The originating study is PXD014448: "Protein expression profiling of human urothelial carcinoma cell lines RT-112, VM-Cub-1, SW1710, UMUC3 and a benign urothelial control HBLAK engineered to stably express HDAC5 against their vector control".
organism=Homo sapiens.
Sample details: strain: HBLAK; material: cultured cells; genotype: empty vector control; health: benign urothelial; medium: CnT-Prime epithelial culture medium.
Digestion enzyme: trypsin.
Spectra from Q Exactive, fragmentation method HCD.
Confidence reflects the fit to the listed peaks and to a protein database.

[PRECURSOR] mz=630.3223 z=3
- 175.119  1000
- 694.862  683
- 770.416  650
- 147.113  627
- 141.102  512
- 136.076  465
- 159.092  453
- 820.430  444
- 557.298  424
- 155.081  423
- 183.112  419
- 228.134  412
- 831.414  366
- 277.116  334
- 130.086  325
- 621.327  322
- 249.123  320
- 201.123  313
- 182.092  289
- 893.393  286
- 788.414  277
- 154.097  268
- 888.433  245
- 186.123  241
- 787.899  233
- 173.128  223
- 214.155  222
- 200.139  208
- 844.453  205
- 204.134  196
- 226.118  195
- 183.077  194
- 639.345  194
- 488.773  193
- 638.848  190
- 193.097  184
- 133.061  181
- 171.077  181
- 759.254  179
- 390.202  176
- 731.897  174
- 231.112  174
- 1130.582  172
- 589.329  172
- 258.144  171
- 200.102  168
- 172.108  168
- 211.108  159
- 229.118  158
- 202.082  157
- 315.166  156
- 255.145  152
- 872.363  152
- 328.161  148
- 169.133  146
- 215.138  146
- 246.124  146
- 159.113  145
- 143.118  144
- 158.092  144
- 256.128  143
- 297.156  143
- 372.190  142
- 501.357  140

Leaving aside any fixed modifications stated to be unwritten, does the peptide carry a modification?
Negative.

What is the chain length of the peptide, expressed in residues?
The peptide is 16 residues long.

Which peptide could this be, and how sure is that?
LNSWFQHRPPGAPPER
Assignment confidence: 0.99

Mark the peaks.
175.119 y1, 820.430 y8, 488.773 y9++, 557.298 y10++, 621.327 y11++, 694.862 y12++, 787.899 y13++, 831.414 y14++, 888.433 y15++, 228.134 b2, 315.166 b3, 158.092 y1-NH3, 211.108 b2-NH3, 297.156 b3-H2O, 200.139 a2, 226.118 internal PGA, 159.092 immonium W

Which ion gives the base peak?
The m/z 175.119 peak is y1, meaning the last residue (R), charge 1+.

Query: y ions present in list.
y1, y8, y9, y10, y11, y12, y13, y14 and y15.